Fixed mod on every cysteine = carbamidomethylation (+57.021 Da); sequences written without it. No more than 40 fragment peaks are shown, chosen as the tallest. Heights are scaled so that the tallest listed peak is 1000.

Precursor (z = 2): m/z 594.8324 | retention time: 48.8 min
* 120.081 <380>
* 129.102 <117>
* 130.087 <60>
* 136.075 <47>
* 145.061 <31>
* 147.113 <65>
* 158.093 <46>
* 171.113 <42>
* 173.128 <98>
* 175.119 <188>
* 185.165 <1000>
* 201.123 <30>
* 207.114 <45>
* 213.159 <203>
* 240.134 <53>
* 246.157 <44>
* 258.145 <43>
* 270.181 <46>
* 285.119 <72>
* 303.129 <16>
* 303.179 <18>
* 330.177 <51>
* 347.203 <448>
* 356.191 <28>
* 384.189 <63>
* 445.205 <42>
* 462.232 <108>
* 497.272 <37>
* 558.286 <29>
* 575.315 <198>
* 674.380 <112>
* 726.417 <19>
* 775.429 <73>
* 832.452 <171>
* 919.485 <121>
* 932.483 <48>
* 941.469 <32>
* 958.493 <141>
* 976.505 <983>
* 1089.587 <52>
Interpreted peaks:
145.061 → int. GS
158.093 → y1-NH3
171.113 → int. IG
173.128 → int. TV-CO
175.119 → y1
185.165 → a2
201.123 → int. TV
213.159 → b2
240.134 → int. IGS-H2O
246.157 → y2
258.145 → int. IGS
270.181 → b3
303.129 → int. GSGT
330.177 → y3-NH3
347.203 → y3
445.205 → y4-NH3
462.232 → y4
497.272 → b6-H2O
558.286 → y5-NH3
575.315 → y5
674.380 → y6
775.429 → y7
832.452 → y8
919.485 → y9
958.493 → y10-H2O
976.505 → y10
1089.587 → y11
Interpretation: VIGSGTVLDTAR - confident
Modified residues: none | Elemental formula: C50H89N15O18 | Theoretical neutral mass: 1187.6510 Da | Precursor mass error: -0.6 ppm | Bond coverage: 11 of 11 | Species: Treponema denticola | Precursor neutral mass: 1187.650 Da | Stretches of unproven order: none

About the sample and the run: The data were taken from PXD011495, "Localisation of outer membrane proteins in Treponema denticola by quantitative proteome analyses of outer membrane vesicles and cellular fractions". The analysed material came from Treponema denticola ATCC 35405. Conditions of this sample: strain: ATCC 35405. Proteins were digested with trypsin. The mass spectrometer was Q Exactive.